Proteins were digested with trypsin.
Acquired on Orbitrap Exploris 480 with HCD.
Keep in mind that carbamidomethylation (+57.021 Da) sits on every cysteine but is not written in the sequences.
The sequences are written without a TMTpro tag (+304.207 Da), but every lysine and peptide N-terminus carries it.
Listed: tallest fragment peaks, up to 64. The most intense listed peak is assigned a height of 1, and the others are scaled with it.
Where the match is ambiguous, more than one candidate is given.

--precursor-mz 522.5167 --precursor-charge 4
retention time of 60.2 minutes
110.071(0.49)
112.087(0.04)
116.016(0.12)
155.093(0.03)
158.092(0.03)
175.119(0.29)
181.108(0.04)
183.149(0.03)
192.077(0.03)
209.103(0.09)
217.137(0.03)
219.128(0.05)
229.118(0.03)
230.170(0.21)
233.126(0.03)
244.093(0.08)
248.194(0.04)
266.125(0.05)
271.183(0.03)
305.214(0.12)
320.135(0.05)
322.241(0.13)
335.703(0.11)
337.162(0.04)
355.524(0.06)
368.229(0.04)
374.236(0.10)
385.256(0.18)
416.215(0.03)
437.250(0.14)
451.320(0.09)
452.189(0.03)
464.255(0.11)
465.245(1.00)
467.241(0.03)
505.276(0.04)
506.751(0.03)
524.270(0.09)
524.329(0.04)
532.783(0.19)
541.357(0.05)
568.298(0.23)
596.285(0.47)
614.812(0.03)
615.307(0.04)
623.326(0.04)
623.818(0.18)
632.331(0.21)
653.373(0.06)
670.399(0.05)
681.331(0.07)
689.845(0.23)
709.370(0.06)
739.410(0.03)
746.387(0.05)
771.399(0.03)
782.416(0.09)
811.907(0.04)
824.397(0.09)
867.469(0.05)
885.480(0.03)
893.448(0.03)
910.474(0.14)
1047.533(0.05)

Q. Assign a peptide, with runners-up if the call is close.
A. CMIDQAHQEERPIR
How sure: very strong, 99%

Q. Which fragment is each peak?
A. y1 at 175.119; y3 at 385.256; y4 at 541.357; y4 2+ at 271.183; y5 at 670.399; y5 2+ at 335.703; y7 2+ at 464.255; y8 2+ at 532.783; y8 3+ at 355.524; y9 2+ at 568.298; y10 2+ at 632.331; y11 2+ at 689.845; y12 2+ at 746.387; y13 2+ at 811.907; b1 at 465.245; b2 at 596.285; b3 at 709.370; b4 at 824.397; y1-NH3 at 158.092; y3-NH3 at 368.229; y4-NH3 at 524.329; y5-NH3 at 653.373; y6-NH3 at 782.416; y7-NH3 at 910.474; y8-NH3 at 1047.533; y8-NH3 2+ at 524.270; y10-H2O 2+ at 623.326; y10-NH3 2+ at 623.818; y11-NH3 2+ at 681.331; a1 at 437.250; AH-CO internal at 181.108; AH internal at 209.103; ID internal at 229.118; DQ internal at 244.093; HQ internal at 266.125; QAH internal at 337.162; DQAH internal at 452.189; imm(H) at 110.071; imm(R-NH3) at 112.087; whole tag at 305.214

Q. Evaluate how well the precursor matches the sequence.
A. Compared with the calculated m/z (522.5166), the error amounts to +0.2 ppm.